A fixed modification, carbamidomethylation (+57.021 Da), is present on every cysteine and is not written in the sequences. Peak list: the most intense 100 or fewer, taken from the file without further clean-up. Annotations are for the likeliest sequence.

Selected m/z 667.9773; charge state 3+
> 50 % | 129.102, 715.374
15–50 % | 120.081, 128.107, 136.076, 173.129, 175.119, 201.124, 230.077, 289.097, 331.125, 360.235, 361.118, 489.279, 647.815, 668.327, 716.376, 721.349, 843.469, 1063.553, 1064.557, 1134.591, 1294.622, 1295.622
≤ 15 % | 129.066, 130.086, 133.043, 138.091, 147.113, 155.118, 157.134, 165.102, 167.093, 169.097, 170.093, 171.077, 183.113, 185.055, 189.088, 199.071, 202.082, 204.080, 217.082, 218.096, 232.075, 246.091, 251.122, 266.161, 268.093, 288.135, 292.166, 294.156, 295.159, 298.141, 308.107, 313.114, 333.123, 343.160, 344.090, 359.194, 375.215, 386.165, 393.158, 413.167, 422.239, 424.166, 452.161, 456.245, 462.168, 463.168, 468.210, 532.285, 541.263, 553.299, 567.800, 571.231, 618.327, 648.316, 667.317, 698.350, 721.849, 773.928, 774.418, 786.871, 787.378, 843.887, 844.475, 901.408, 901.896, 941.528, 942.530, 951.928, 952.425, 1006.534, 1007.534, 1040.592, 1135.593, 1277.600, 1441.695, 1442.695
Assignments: 175.119 -> y1 | 360.235 -> y3 | 489.279 -> y4 | 618.327 -> y5 | 715.374 -> y6 | 843.469 -> y7 | 422.239 -> y7²⁺ | 1006.534 -> y8 | 1063.553 -> y9 | 532.285 -> y9²⁺ | 1134.591 -> y10 | 567.800 -> y10²⁺ | 1294.622 -> y11 | 647.815 -> y11²⁺ | 1441.695 -> y12 | 721.349 -> y12²⁺ | 786.871 -> y13²⁺ | 843.887 -> y14²⁺ | 901.408 -> y15²⁺ | 951.928 -> y16²⁺ | 201.124 -> b2 | 698.350 -> y6-NH3 | 1277.600 -> y11-NH3 | 183.113 -> b2-H2O | 298.141 -> b3-H2O | 413.167 -> b4-NH3 | 173.129 -> a2 | 129.066 -> int. AG | 189.088 -> int. TD-CO | 199.071 -> int. TD-H2O | 202.082 -> int. DN-CO | 204.080 -> int. CA-CO | 217.082 -> int. TD | 218.096 -> int. NM-CO | 230.077 -> int. DN | 232.075 -> int. CA | 246.091 -> int. NM | 289.097 -> int. CAG | 292.166 -> int. YK | 308.107 -> int. FC | 313.114 -> int. TDN-H2O | 331.125 -> int. TDN | 361.118 -> int. DNM | 393.158 -> int. NMF | 452.161 -> int. CAGY | 462.168 -> int. TDNM | 541.263 -> int. PEEGK | 120.081 -> F immonium | 133.043 -> C(cam) immonium | 136.076 -> Y immonium | 463.168 -> int. TDNM iso1 | 648.316 -> y11²⁺ iso1 | 716.376 -> y6 iso1 | 721.849 -> y12²⁺ iso1 | 787.378 -> y13²⁺ iso1 | 844.475 -> y7 iso1 | 952.425 -> y16²⁺ iso1 | 1007.534 -> y8 iso1 | 1064.557 -> y9 iso1 | 1135.593 -> y10 iso1 | 1295.622 -> y11 iso1 | 1442.695 -> y12 iso1
Peptide: VTDNMFCAGYKPEEGKR
ID confidence: 99%
Formula: C85H132N24O28S2
Precursor error: +0.8 ppm
Intensity explained: 74%
Observed mass: 2000.910 Da

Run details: Digestion enzyme: trypsin. Mass spectrometer: Q Exactive. Fragmentation method: HCD.